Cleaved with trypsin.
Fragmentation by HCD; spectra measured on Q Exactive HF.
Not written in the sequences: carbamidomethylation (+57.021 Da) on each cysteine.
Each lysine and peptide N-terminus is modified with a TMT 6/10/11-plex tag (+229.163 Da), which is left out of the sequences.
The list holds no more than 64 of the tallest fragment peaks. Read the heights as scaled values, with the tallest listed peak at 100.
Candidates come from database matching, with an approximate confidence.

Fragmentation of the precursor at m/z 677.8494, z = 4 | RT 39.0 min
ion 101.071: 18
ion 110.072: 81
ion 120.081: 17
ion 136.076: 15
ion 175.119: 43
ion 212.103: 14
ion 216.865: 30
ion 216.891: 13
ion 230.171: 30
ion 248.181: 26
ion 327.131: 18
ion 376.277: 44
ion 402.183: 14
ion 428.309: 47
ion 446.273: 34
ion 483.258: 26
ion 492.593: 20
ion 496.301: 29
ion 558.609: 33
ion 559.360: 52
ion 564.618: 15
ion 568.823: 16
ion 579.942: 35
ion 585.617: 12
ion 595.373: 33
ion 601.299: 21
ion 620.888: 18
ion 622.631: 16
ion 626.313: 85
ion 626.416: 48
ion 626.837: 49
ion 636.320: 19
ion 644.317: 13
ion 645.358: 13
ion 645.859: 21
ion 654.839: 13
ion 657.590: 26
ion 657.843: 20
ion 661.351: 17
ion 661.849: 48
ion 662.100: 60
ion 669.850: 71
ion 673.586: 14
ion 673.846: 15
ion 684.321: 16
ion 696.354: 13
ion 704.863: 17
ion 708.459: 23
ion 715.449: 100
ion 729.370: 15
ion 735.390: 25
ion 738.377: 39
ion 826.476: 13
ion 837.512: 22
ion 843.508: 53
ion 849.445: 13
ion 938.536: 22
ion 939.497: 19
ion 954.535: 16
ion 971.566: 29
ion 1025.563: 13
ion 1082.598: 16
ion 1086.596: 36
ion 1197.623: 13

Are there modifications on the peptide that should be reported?
Yes, it bears deamidation on N8 and oxidation on M11.

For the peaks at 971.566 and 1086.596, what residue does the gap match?
The residue mass of aspartate (D) is 115.027, which matches the gap of 115.030.

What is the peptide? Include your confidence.
TRPEFYLN(deam)SHM(ox)DQQGVISAIR - 0.95

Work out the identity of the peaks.
  101.071 imm(Q)
  110.072 imm(H)
  120.081 imm(F)
  136.076 imm(Y)
  175.119 y1
  230.171 tag ion
  446.273 y4
  492.593 b10+++
  559.360 y5
  568.823 b7++
  579.942 b12+++
  622.631 b13+++
  661.849 prec-CH4SO++++
  662.100 prec-CH4SO++++ isotope
  669.850 b9++
  673.586 prec-NH3++++
  684.321 b15+++
  715.449 y7
  729.370 y13++
  738.377 b10++
  826.476 y8-NH3
  843.508 y8
  954.535 y9-NH3
  971.566 y9
  1086.596 y10

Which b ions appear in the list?
b7, b9, b10, b12, b13 and b15.

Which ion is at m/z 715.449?
Assignment for m/z 715.449: y7, i.e. the last 7 residues (GVISAIR), charge 1+.

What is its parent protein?
Collagen alpha-3(VI) chain (Col6a3, A0A8I6AHL9), residues 1074 to 1094 (not unique: other genes encoding it, 1).

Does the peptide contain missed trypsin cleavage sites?
None were missed.